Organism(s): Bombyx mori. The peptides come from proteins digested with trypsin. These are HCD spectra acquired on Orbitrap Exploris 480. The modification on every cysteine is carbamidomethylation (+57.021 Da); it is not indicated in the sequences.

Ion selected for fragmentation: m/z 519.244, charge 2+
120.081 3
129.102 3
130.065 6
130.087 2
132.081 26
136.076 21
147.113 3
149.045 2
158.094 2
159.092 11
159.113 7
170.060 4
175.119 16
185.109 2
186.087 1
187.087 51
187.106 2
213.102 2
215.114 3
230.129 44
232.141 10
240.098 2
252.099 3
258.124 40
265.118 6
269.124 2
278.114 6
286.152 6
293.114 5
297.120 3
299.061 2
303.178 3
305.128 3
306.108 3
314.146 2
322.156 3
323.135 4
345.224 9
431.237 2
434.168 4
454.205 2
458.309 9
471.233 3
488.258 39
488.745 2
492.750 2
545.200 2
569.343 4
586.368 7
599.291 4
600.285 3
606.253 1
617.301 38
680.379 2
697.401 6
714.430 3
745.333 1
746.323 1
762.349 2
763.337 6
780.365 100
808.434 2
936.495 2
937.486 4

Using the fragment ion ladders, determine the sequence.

The precursor ion (m/z 519.244, charge 2+) has a neutral mass of 1036.473 Da.

In the y series, reading runs from the C-terminus and begins at water plus a proton (19.018):
y1 175.119: +156.101 = R
y2 303.178: +128.059 = Q
y3 431.237: +128.059 = Q
y4 488.258: +57.021 = G
y5 617.301: +129.043 = E
y6 780.365: +163.064 = Y
Between the last y ion and the whole peptide (MH+): 257.12 = perhaps A + W, or E + Q (order unknown)

From these steps alone: [257.12]YEGQQR.

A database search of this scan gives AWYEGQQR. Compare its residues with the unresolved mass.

AW accounts for the 257.12 gap (calc. 257.116).
Its calculated mass is 1036.473 Da, and the precursor gives 1036.473.

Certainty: 99%
Peak identities: y1 175.119, y2 303.178, y3 431.237, y4 488.258, y5 617.301, y6 780.365, b2 258.124, y1-NH3 158.094, y2-NH3 286.152, y4-NH3 471.233, y5-H2O 599.291, y6-H2O 762.349, y6-NH3 763.337, a2 230.129, GQ internal 186.087, YE-CO internal 265.118, YE internal 293.114, GQQ internal 314.146, imm. Y 136.076, imm. W 159.092